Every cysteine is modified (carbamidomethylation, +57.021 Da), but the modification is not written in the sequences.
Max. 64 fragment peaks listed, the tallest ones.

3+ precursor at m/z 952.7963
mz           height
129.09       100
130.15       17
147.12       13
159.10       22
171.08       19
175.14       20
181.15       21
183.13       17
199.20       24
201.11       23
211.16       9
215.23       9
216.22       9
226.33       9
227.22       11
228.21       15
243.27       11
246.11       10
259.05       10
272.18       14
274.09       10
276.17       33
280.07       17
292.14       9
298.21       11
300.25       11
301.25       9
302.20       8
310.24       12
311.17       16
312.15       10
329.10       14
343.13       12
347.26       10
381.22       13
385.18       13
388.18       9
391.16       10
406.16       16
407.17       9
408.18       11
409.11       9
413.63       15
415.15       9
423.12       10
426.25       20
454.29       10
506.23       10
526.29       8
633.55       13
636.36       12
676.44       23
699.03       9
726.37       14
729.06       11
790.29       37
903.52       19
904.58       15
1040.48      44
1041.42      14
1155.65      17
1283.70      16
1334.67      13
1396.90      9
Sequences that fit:
1) EVKPTVQCICMNLQDHLNGLTETR: 99%
Modified residues: only the fixed ones
Theoretical neutral mass: 2855.3728 Da
Explained intensity: 34%
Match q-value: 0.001
Observed mass: 2855.367 Da
Order taken from the database: E1-P4, T5-N12, T21-E22
Labelled peaks: [(1040.48, "y9"), (790.29, "y7"), (276.17, "y2"), (676.44, "y6"), (201.11, "a2"), (175.14, "y1"), (426.25, "a4"), (903.52, "y8"), (1155.65, "y10"), (1283.70, "y11"), (1041.42, "y9 isotope"), (636.36, "b6-H2O"), (310.24, "y5++"), (506.23, "y4"), (454.29, "b4"), (388.18, "y3-NH3"), (699.03, "y12++"), (211.16, "b2-H2O")]

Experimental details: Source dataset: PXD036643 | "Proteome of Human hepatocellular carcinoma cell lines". organism=Homo sapiens. Recorded for this sample: run type: fraction series; strain: HCCLM3; material: cultured cells; health: hepatocellular carcinoma; medium: DMEM with 10% fetal bovine serum; extract: whole-cell lysate tryptic peptides, high-pH reversed-phase fractionated; fraction: 1. For digestion, trypsin was used. Instrument: Q Exactive HF; fragmentation: HCD. Fragments were measured at unit resolution, so match them within 0.5 m/z.